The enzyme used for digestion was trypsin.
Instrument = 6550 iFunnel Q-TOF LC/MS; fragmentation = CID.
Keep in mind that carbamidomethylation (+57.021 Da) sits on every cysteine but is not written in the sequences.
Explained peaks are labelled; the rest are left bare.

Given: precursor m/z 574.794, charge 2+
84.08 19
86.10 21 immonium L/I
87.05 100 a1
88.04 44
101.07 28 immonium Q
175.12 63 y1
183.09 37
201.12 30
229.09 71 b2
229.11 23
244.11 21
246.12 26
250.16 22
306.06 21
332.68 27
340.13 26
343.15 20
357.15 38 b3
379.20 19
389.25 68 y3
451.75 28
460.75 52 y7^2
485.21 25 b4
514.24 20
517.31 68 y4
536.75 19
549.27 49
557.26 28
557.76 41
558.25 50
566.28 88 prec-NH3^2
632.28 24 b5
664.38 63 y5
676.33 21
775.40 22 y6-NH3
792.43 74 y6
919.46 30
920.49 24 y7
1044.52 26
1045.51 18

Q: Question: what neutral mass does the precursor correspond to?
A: Computed: 1147.573 Da. Method: (m/z − 1.00728) × 2.

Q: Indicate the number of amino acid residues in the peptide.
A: The peptide has 9 residues.

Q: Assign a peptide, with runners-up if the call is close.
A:
* NNQQFQTLR | almost certain, 99%

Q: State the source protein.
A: Ubiquitin receptor RAD23 (L484_004410, W9SKK2, Morus notabilis), residues 301 to 309.

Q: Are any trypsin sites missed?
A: No missed cleavages.

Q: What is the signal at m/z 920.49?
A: m/z 920.49 is assigned as y7, that is, the last 7 residues (QQFQTLR), charge 1+.